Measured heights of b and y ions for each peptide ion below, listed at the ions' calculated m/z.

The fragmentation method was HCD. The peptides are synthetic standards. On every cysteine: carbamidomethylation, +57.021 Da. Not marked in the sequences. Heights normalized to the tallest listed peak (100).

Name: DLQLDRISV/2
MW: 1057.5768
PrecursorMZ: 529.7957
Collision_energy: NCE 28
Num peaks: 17
118.086 9 y1
205.118 27 y2
229.118 30 b2
318.202 2 y3
357.177 20 b3
371.198 4 b6²⁺
415.740 10 y7²⁺
427.740 1 b7²⁺
470.261 2 b4
471.256 2 b8²⁺
474.303 9 y4
589.330 42 y5
702.414 100 y6
741.389 15 b6
830.473 73 y7
854.473 22 b7
941.505 10 b8

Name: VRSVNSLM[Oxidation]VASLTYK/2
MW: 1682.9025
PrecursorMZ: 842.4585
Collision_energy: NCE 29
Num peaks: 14
147.113 100 y1
310.176 86 y2
411.224 56 y3
452.239 22 b8²⁺
524.308 16 y4
611.340 24 y5
682.377 19 y6
756.436 24 b7
903.472 27 b8
1073.577 30 b10
1160.609 14 b11
1273.693 23 b12
1374.741 37 b13
1537.804 15 b14

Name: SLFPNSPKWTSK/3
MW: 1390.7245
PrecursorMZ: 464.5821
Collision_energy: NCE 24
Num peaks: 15
147.113 1 y1
201.123 14 b2
234.145 1 y2
335.193 1 y3
348.192 2 b3
417.229 1 y7²⁺
474.251 2 y8²⁺
521.272 1 y4
522.777 50 y9²⁺
596.311 100 y10²⁺
652.854 1 y11²⁺
746.420 2 y6
833.452 2 y7
947.495 2 y8
1044.547 1 y9

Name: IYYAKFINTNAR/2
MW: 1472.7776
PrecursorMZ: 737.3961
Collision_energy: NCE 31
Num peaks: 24
175.119 7 y1
246.156 2 y2
277.155 61 b2
360.199 3 y3
418.225 1 y7²⁺
440.218 31 b3
461.247 6 y4
482.272 21 y8²⁺
511.255 9 b4
517.791 14 y9²⁺
575.290 26 y5
599.322 37 y10²⁺
639.350 3 b5
680.854 27 y11²⁺
688.374 44 y6
786.419 10 b6
835.442 100 y7
899.503 3 b7
963.537 42 y8
1013.545 1 b8
1034.574 36 y9
1197.637 30 y10
1299.673 1 b11
1360.701 2 y11

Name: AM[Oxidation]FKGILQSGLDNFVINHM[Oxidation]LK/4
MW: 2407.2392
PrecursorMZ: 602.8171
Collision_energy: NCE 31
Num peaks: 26
147.113 28 y1
219.080 21 b2
260.197 9 y2
332.678 8 b6²⁺
386.213 12 y6²⁺
389.220 10 b7²⁺
407.232 13 y3
435.747 14 y7²⁺
453.249 9 b8²⁺
496.765 11 b9²⁺
509.281 9 y8²⁺
544.291 22 y4
551.265 9 b5
566.303 15 y9²⁺
582.307 8 y15³⁺
623.816 42 y10²⁺
658.334 41 y5
664.349 89 b6
680.358 20 y11²⁺
708.869 51 y12²⁺
730.729 18 y19³⁺
752.385 100 y13²⁺
771.418 82 y6
777.433 51 b7
816.414 25 y14²⁺
870.487 32 y7

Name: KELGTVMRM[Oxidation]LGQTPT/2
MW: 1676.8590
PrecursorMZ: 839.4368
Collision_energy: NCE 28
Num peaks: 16
120.066 5 y1
217.118 100 y2
258.145 6 b2
318.166 29 y3
371.229 11 b3
529.298 4 b5
628.366 5 b6
680.857 26 b12²⁺
731.381 76 b13²⁺
775.389 28 y14²⁺
779.908 20 b14²⁺
1149.575 7 y10
1175.628 7 b10
1307.645 9 y12
1420.729 13 y13
1461.755 6 b13

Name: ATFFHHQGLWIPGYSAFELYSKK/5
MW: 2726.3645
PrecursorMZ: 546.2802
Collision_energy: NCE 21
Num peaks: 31
147.113 1 y1
173.092 1 b2
263.155 1 y4²⁺
319.697 1 y5²⁺
358.194 1 y9³⁺
362.240 2 y3
384.219 1 y6²⁺
409.202 6 b10³⁺
412.548 1 y10³⁺
457.753 2 y7²⁺
463.906 77 y12³⁺
493.271 2 y8²⁺
501.601 1 y13³⁺
520.259 11 b9²⁺
525.303 3 y4
536.787 6 y9²⁺
604.288 2 b5
613.299 69 b10²⁺
618.319 6 y10²⁺
620.329 1 y16³⁺
638.387 2 y5
646.830 16 y11²⁺
669.841 29 b11²⁺
695.356 100 y12²⁺
746.878 3 b13²⁺
767.430 1 y6
914.498 1 y7
985.535 1 y8
1039.511 3 b9
1072.567 1 y9
1225.590 1 b10

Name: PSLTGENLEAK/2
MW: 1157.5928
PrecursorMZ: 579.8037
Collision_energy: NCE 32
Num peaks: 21
147.113 12 y1
185.092 67 b2
218.150 30 y2
298.176 16 b3
347.193 11 y3
399.224 10 b4
431.219 1 y8²⁺
456.245 1 b5
460.277 11 y4
487.761 1 y9²⁺
574.320 17 y5
585.288 5 b6
699.331 7 b7
703.362 6 y6
760.384 61 y7
812.415 6 b8
861.431 100 y8
941.457 4 b9
974.515 60 y9
1012.495 1 b10
1061.547 89 y10

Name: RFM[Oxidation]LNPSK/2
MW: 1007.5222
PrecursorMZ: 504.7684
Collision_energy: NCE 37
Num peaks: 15
147.113 35 y1
234.145 26 y2
282.652 1 b4²⁺
304.177 6 b2
331.198 51 y3
339.673 11 b5²⁺
388.200 3 b6²⁺
445.241 4 y4
451.212 32 b3
558.325 1 y5
564.296 24 b4
678.339 100 b5
705.360 1 y6
852.428 1 y7
862.424 5 b7

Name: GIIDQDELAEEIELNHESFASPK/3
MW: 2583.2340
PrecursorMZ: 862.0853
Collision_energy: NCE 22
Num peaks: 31
171.113 28 b2
244.166 6 y2
284.197 28 b3
331.198 2 y3
399.224 13 b4
527.282 8 b5
565.285 1 y10²⁺
629.807 2 y11²⁺
636.335 2 y6
642.309 4 b6
686.349 2 y12²⁺
750.870 7 y13²⁺
765.378 2 y7
771.352 3 b7
815.391 16 y14²⁺
850.910 35 y15²⁺
884.436 4 b8
902.437 2 y8
907.452 20 y16²⁺
955.473 2 b9
971.973 19 y17²⁺
1016.480 3 y9
1029.487 44 y18²⁺
1084.516 4 b10
1093.516 32 y19²⁺
1129.564 2 y10
1151.030 100 y20²⁺
1207.572 35 y21²⁺
1213.558 2 b11
1258.606 2 y11
1371.690 1 y12

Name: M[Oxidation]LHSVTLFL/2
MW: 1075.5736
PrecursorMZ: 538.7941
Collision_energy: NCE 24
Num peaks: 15
132.102 30 y1
261.127 1 b2
279.170 58 y2
343.171 1 b6²⁺
392.254 2 y3
398.186 1 b3
399.713 13 b7²⁺
408.734 1 y7²⁺
473.247 19 b8²⁺
485.218 1 b4
493.302 1 y4
584.286 6 b5
685.334 15 b6
798.418 100 b7
945.486 50 b8

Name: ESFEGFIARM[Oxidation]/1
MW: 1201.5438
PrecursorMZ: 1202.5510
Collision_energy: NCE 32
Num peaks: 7
550.214 47 b5
697.283 61 b6
710.365 54 y6
810.367 28 b7
881.404 15 b8
1037.505 100 b9
1073.508 10 y9

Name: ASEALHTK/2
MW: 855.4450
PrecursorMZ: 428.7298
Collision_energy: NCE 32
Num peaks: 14
147.113 23 y1
159.076 47 b2
248.160 35 y2
249.655 2 y4²⁺
285.174 7 y5²⁺
288.119 18 b3
349.695 2 y6²⁺
359.156 7 b4
385.219 57 y3
393.211 34 y7²⁺
498.303 30 y4
569.341 100 y5
698.383 69 y6
785.415 46 y7